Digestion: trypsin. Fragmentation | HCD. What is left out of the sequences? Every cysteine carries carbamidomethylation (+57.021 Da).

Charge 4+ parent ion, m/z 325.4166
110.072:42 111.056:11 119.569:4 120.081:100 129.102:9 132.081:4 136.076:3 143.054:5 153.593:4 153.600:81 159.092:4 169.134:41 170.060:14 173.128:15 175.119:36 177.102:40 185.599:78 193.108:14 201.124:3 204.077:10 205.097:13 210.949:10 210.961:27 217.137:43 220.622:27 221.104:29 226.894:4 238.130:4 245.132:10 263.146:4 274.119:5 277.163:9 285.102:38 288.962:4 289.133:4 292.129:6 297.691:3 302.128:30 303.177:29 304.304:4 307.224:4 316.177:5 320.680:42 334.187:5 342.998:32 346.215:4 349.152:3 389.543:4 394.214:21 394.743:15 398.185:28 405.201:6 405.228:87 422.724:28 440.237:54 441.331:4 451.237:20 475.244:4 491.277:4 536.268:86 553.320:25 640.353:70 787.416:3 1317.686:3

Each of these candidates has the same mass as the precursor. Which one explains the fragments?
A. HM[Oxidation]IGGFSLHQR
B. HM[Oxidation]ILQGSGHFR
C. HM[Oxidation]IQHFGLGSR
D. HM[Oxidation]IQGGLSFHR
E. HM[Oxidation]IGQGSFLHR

A fits best.

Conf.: high
Identified fragments: 110.072 immonium H, 120.081 immonium F, 143.054 b2^2, 173.128 int SL-CO, 175.119 y1, 177.102 int GF-CO, 201.124 int SL, 205.097 int GF, 220.622 y3^2, 221.104 b2-CH4SO, 263.146 y6^3, 274.119 int GFS-H2O, 277.163 y4^2, 285.102 b2, 292.129 int GFS, 303.177 y2, 320.680 y5^2, 334.187 b3-CH4SO, 349.152 int GGFS, 394.214 y6^2, 398.185 b3, 422.724 y7^2, 440.237 y3, 451.237 y8^2, 553.320 y4, 640.353 y5, 787.416 y6